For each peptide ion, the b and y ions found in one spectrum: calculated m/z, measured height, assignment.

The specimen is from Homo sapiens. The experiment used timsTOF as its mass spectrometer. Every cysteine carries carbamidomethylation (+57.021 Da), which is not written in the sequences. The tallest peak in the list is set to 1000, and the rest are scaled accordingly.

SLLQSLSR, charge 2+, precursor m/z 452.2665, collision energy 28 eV
201.12 = 460 b2
375.24 = 233 y3
462.27 = 167 y4
590.33 = 1000 y5
703.41 = 634 y6
816.49 = 380 y7

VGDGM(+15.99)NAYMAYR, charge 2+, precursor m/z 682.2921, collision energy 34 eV
272.12 = 398 b3
329.15 = 479 b4
338.18 = 335 y2
409.22 = 691 y3
476.18 = 280 b5
540.26 = 1000 y4
590.22 = 373 b6
661.26 = 178 b7
703.32 = 508 y5
774.36 = 229 y6
824.32 = 246 b8
888.40 = 924 y7
1026.40 = 208 b10
1035.44 = 322 y8
1092.46 = 178 y9
1189.47 = 343 b11
1207.49 = 335 y10
1264.51 = 123 y11

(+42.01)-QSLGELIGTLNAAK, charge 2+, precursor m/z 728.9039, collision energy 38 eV
258.11 = 643 b2
289.19 = 337 y3
371.19 = 197 b3
403.23 = 293 y4
428.21 = 321 b4
516.31 = 394 y5
557.26 = 1000 b5
617.36 = 791 y6
670.34 = 185 b6
674.38 = 510 y7
783.42 = 414 b7
787.47 = 583 y8
840.45 = 285 b8
900.55 = 438 y9
941.49 = 193 b9
1029.59 = 418 y10
1086.62 = 542 y11
1199.70 = 285 y12

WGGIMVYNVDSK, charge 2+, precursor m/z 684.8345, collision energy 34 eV
234.14 = 436 y2
244.11 = 959 b2
301.13 = 1000 b3
349.17 = 452 y3
414.21 = 403 b4
448.24 = 387 y4
545.25 = 557 b5
562.28 = 371 y5
644.32 = 605 b6
725.35 = 331 y6
807.39 = 468 b7
824.41 = 823 y7
921.43 = 557 b8
955.46 = 823 y8
1020.50 = 314 b9
1068.54 = 298 y9
1125.56 = 621 y10
1135.52 = 718 b10
1182.58 = 734 y11

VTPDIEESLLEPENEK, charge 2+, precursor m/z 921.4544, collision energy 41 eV
298.18 = 480 b3
390.20 = 162 y3
413.20 = 230 b4
526.29 = 1000 b5
616.29 = 255 y5
655.33 = 294 b6
745.34 = 436 y6
784.37 = 461 b7
858.42 = 726 y7
871.40 = 304 b8
971.50 = 265 y8
984.49 = 368 b9
1058.54 = 564 y9
1097.57 = 343 b10
1187.58 = 593 y10
1226.62 = 225 b11
1316.62 = 637 y11
1429.71 = 196 y12
1452.71 = 152 b13
1641.79 = 206 y14
1695.80 = 181 b15